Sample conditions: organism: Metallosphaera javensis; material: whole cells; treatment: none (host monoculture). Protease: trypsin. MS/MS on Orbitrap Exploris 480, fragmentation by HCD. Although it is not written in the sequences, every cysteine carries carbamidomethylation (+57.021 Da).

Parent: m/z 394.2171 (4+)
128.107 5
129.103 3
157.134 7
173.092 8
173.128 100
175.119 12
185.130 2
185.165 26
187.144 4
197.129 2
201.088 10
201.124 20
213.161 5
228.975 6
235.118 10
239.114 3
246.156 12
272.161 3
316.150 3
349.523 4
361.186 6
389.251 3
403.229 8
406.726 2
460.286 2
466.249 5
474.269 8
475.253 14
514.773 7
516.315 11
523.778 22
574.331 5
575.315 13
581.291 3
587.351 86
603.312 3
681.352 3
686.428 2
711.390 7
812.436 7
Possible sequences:
#1 VITVDPHTHNALTR (99%)
PTMs: none | Formula: C68H112N22O21 | Theoretical neutral mass: 1572.8372 Da | Intensity explained: 28% | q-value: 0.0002
Assignments:
175.119 → y1
389.251 → y3
460.286 → y4
574.331 → y5
711.390 → y6
812.436 → y7
406.726 → y7++
475.253 → y8++
523.778 → y9++
349.523 → y9+++
581.291 → y10++
681.352 → y12++
213.161 → b2
466.249 → y8-H2O++
514.773 → y9-H2O++
185.165 → a2
316.150 → internal TVD